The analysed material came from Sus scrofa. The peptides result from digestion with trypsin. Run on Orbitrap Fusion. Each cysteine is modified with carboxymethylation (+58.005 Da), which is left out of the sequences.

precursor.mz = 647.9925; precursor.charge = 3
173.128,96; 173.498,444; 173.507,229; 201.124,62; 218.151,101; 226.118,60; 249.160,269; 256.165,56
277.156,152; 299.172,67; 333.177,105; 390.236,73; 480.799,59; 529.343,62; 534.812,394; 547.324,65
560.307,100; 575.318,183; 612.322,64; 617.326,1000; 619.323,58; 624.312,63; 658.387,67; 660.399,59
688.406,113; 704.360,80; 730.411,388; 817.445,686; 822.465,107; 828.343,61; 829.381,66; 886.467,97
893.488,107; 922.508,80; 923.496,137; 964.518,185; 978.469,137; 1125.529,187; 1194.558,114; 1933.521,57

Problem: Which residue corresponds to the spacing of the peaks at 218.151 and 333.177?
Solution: Observed 115.026, residue mass 115.027, matched to aspartate (D).

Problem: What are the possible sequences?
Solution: IYLGQLECFSLGNLDAK, 99%

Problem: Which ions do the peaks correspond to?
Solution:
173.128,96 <?>; 173.498,444 <?>; 173.507,229 <?>; 201.124,62 <y2-17>; 218.151,101 <y2>; 226.118,60 <?>; 249.160,269 <a2>; 256.165,56 <?>
277.156,152 <b2>; 299.172,67 <LGQ internal>; 333.177,105 <y3>; 390.236,73 <b3>; 480.799,59 <?>; 529.343,62 <?>; 534.812,394 <?>; 547.324,65 <a5>
560.307,100 <y5>; 575.318,183 <b5>; 612.322,64 <?>; 617.326,1000 <y6>; 619.323,58 <?>; 624.312,63 <?>; 658.387,67 <?>; 660.399,59 <?>
688.406,113 <b6>; 704.360,80 <?>; 730.411,388 <y7>; 817.445,686 <b7>; 822.465,107 <?>; 828.343,61 <?>; 829.381,66 <?>; 886.467,97 <?>
893.488,107 <?>; 922.508,80 <?>; 923.496,137 <?>; 964.518,185 <y9>; 978.469,137 <b8>; 1125.529,187 <b9>; 1194.558,114 <b10-18>; 1933.521,57 <?>

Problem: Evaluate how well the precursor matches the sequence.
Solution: The calculated value is m/z 647.9924, and the resulting error is +0.2 ppm.

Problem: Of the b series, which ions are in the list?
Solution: b2, b3, b5, b6, b7, b8 and b9.

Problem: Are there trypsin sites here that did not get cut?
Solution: There are none.

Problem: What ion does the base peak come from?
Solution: Peak at m/z 617.326, assigned y6: the last 6 residues (GNLDAK), charge 1+.